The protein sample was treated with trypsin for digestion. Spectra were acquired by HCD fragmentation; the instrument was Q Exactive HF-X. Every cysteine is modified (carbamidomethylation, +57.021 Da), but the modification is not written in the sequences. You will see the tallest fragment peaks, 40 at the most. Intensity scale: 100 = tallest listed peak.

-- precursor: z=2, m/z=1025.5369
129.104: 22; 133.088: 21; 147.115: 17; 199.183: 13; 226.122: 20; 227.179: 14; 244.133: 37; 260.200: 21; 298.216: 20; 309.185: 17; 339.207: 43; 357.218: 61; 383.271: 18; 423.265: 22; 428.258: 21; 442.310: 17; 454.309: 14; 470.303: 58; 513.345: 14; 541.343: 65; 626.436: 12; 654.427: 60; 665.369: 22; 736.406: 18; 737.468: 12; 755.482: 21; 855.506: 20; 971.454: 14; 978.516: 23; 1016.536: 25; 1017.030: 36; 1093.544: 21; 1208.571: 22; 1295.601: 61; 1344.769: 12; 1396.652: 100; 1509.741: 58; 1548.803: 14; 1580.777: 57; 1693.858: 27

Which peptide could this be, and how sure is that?
DKLLALTSDDNQANQYLK
ID confidence: confident

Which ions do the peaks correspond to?
y1 +K = 147.115; y2 +L = 260.200; y3 +Y = 423.265; y5 +NQ = 665.369; y6 +A = 736.406; y8 +NQ = 978.516; y9 +D = 1093.544; y10 +D = 1208.571; y11 +S = 1295.601; y12 +T = 1396.652; y13 +L = 1509.741; y14 +A = 1580.777; y15 +L = 1693.858; b2 +DK = 244.133; b3 +L = 357.218; b4 +L = 470.303; b5 +A = 541.343; b6 +L = 654.427; b7 +T = 755.482; y1-H2O = 129.104; b2-H2O = 226.122; b3-H2O = 339.207; b7-H2O = 737.468; a4 = 442.310; a5 = 513.345; a6 = 626.436; precursor-H2O^2 = 1016.536; precursor-NH3^2 = 1017.030; internal LL-CO = 199.183; internal LL = 227.179; internal LLA = 298.216

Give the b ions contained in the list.
b2, b3, b4, b5, b6 and b7.

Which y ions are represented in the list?
y1, y2, y3, y5, y6, y8, y9, y10, y11, y12, y13, y14 and y15.

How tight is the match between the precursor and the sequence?
The expected m/z is 1025.5262, making the error +10.4 ppm.